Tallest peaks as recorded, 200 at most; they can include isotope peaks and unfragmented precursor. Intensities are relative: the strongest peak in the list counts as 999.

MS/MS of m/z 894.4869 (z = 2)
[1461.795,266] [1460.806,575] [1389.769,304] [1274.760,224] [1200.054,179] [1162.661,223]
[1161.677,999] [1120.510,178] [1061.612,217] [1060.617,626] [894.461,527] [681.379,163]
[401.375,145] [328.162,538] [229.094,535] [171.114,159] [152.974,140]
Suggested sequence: NNVADITGPIILQTYR [fairly confident]
Mods: none
Explained intensity: 70%
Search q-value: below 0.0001
Protein match: Neutrophil cytosol factor 1 (Ncf1, Q09014)
Residues: 147-162
Taxon: Mus musculus
Residues the ladder does not order: G8-R16
Fragment assignments:
| m/z | ion |
|---|---|
| 1060.617 | y9 |
| 1161.677 | y10 |
| 1274.760 | y11 |
| 1389.769 | y12 |
| 1460.806 | y13 |
| 229.094 | b2 |
| 328.162 | b3 |
| 171.114 | internal-VA |
| 1061.612 | y9 isotope |

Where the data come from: Derived from Mus musculus. Digestion of the proteins employed trypsin. MS/MS on Orbitrap Exploris 480, fragmentation by HCD.